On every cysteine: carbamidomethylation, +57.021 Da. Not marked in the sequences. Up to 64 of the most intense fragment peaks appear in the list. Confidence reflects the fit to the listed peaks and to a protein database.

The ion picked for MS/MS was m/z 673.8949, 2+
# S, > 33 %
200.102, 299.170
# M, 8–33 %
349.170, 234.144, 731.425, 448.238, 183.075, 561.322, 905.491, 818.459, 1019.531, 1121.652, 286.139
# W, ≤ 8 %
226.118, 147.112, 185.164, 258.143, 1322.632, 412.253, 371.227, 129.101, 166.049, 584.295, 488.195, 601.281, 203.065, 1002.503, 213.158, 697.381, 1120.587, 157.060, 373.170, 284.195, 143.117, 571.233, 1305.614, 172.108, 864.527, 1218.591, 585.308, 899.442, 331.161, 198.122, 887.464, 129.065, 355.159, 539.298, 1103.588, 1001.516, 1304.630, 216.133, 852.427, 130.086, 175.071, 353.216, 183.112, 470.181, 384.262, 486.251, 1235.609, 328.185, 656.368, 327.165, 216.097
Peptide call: no confident match
Precursor neutral mass: 1345.775 Da

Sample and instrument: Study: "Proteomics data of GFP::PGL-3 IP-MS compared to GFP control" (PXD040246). This one is from Caenorhabditis elegans. Recorded for this sample: material: embryos; treatment: heat stress (26 °C); extract: GFP-Trap immunoprecipitation. The digesting enzyme was trypsin. Note that the data were acquired on Orbitrap Exploris 480 with HCD fragmentation.